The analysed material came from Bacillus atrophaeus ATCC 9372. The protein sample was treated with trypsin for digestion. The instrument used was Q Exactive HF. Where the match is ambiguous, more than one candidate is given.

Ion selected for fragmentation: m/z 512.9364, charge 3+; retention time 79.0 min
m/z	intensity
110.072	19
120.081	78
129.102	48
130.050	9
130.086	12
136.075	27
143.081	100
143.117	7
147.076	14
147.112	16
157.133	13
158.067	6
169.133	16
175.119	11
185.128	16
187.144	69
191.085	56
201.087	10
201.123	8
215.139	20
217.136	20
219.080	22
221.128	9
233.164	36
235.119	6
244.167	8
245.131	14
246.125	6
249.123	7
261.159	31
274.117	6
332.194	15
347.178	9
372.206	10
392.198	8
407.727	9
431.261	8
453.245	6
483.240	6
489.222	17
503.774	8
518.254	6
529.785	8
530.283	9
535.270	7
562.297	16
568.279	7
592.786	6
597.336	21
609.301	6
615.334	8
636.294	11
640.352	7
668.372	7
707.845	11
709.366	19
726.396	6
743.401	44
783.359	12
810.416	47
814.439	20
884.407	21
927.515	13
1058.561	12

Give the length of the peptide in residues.
Length: 13 residues.

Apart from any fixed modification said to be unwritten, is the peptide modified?
No, none.

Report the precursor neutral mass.
1535.787 Da, calculated as (m/z − 1.00728) × 3.

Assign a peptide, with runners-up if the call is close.
SMFLMLAPKNEKQ - 99%

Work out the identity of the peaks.
147.076 = y1 +Q, 518.254 = y4 +NEK, 743.401 = y6 +PK, 372.206 = y6^2+, 814.439 = y7 +A, 407.727 = y7^2+, 927.515 = y8 +L, 1058.561 = y9 +M, 529.785 = y9^2+, 219.080 = b2 +SM, 130.050 = y1-NH3, 191.085 = a2, 392.198 = int MFL, 597.336 = int PKNEK, 120.081 = Imm-F, 530.283 = y9^2+ M+1

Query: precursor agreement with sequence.
Calculated m/z 512.9353 implies an error of +2.2 ppm.

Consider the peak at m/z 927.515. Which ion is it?
Peak m/z 927.515 -> y8: the last 8 residues (LAPKNEKQ), charge 1+.

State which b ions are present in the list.
b2.